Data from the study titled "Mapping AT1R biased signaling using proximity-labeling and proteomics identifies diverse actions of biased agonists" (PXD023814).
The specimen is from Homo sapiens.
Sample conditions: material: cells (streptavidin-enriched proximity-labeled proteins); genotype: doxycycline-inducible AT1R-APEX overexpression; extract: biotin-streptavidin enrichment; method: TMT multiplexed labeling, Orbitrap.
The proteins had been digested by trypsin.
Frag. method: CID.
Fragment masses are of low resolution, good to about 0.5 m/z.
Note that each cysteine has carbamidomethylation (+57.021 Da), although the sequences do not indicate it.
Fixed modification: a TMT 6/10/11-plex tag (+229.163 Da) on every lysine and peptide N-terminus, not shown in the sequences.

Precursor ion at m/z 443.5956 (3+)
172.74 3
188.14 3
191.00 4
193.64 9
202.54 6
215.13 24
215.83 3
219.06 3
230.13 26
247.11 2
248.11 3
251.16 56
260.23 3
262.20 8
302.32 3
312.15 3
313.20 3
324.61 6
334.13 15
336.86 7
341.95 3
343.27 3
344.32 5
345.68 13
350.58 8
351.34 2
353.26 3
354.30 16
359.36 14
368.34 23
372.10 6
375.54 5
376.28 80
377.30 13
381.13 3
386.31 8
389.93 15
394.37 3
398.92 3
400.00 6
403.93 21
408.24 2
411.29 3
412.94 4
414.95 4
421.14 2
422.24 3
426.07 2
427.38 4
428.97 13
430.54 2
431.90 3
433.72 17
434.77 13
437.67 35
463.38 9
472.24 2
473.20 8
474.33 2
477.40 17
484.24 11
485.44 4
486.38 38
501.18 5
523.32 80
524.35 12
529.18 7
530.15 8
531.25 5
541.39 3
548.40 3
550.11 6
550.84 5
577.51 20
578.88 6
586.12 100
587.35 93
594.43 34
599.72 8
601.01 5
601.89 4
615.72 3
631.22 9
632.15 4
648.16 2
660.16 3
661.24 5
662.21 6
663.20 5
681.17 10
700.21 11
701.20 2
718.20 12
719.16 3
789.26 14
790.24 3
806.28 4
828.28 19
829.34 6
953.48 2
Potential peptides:
1) RDFSAFK (confident, 98%)
Modified residues: only the fixed ones | Formula: C56[13C]8H99N13[15N]2O15 | Error: -0.3 ppm | Explained intensity: 40% | Backbone bonds with an ion: 5 of 6 | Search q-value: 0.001 | Protein: Metal transporter CNNM4 (CNNM4, Q6P4Q7) | Position in protein: 530-536
Peak identities: 376.28 (y1), 523.32 (y2), 262.20 (y2^2), 594.43 (y3), 828.28 (y5), 386.31 (b1), 193.64 (b1^2), 501.18 (b2), 251.16 (b2^2), 368.34 (b4^2), 403.93 (b5^2), 953.48 (b6), 477.40 (b6^2), 463.38 (y6-H2O^2), 484.24 (b2-NH3), 473.20 (a2), 359.36 (b4-H2O^2 or y1-NH3), 437.67 (parent-H2O^3), 377.30 (y1 iso1), 524.35 (y2 iso1), 829.34 (y5 iso1)